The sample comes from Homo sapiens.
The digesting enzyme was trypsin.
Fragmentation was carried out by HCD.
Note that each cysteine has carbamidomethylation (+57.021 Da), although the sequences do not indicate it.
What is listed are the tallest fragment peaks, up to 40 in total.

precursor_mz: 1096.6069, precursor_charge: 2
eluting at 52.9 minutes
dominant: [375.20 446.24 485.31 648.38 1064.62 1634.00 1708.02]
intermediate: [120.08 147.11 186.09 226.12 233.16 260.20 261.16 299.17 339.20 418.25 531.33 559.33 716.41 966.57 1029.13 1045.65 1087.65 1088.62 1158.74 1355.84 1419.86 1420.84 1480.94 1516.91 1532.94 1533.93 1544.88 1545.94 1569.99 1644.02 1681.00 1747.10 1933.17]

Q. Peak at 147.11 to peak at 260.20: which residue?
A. A gap of 113.09 fits leucine or isoleucine (L/I), residue mass 113.08.

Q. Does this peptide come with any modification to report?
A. Yes, oxidation on M9.

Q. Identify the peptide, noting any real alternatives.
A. FLNALTLNM(ox)IRQIYPQLK
Match probability: 0.99

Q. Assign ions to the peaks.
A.
| m/z | ion |
|---|---|
| 147.11 | y1 |
| 260.20 | y2 |
| 485.31 | y4 |
| 648.38 | y5 |
| 261.16 | b2 |
| 375.20 | b3 |
| 446.24 | b4 |
| 559.33 | b5 |
| 716.41 | b12^2 |
| 1544.88 | b13 |
| 233.16 | a2 |
| 531.33 | a5 |
| 1064.62 | precursor-CH4SO^2 |
| 186.09 | NA internal |
| 226.12 | PQ internal |
| 299.17 | LNA internal |
| 339.20 | PQL internal |
| 120.08 | immonium F |